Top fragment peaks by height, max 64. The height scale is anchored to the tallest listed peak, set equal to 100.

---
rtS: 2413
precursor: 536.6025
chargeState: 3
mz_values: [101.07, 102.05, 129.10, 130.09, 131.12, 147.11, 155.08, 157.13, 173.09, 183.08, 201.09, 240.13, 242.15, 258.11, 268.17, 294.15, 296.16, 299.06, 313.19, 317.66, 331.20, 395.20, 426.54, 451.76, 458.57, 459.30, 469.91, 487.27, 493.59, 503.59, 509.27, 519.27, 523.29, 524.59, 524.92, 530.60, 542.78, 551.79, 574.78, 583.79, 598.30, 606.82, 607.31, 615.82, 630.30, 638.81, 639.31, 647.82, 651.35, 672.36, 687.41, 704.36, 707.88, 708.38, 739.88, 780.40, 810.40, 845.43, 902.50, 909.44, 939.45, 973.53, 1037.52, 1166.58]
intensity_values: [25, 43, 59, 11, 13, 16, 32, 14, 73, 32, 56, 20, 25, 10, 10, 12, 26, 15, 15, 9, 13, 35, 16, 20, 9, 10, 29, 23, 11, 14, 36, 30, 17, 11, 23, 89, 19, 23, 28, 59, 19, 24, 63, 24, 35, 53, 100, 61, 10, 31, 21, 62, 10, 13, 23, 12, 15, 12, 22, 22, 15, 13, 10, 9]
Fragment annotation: 147.11 = y1 +K, 294.15 = y2 +M(ox), 395.20 = y3 +T, 523.29 = y4 +K, 651.35 = y5 +Q, 780.40 = y6 +E, 909.44 = y7 +E, 1037.52 = y8 +K, 519.27 = y8++, 1166.58 = y9 +E, 583.79 = y9++, 647.82 = y10++ +Q, 704.36 = y11++ +L, 469.91 = y11+++, 739.88 = y12++ +A, 493.59 = y12+++, 201.09 = b2 +EA, 607.31 = b10++, 129.10 = y1-H2O, 130.09 = y1-NH3, 331.20 = y3-CH4SO, 459.30 = y4-CH4SO, 317.66 = y5-NH3++, 845.43 = y7-CH4SO, 973.53 = y8-CH4SO, 487.27 = y8-CH4SO++, 551.79 = y9-CH4SO++, 574.78 = y9-H2O++, 615.82 = y10-CH4SO++, 638.81 = y10-H2O++, 639.31 = y10-NH3++, 672.36 = y11-CH4SO++, 707.88 = y12-CH4SO++, 183.08 = b2-H2O, 296.16 = b3-H2O, 810.40 = b7-H2O, 939.45 = b8-H2O, 598.30 = b10-H2O++, 102.05 = a1, 173.09 = a2, 530.60 = prec-H2O+++, 242.15 = internal-LQ, 258.11 = internal-QE, 313.19 = internal-ALQ, 101.07 = Imm-Q, 708.38 = y12-CH4SO++ isotope
Proposed peptide: EALQEKEEQKTM(ox)K
P(correct): 99%
Lower-ranked matches: none in contention
PTMs: oxidation on M12
Elemental formula: C66H114N18O26S
Monoisotopic mass: 1606.7872 Da
Matched intensity: 79%
Bonds covered: 12 of 12
Protein match: Splicing factor 3B subunit 2 (SF3B2, Q13435)
Species: Homo sapiens

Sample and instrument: The specimen is from Homo sapiens. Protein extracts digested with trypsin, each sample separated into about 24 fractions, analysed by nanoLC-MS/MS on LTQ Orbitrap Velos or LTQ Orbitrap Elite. Digestion was done with trypsin. The technique used to fragment the peptides was HCD.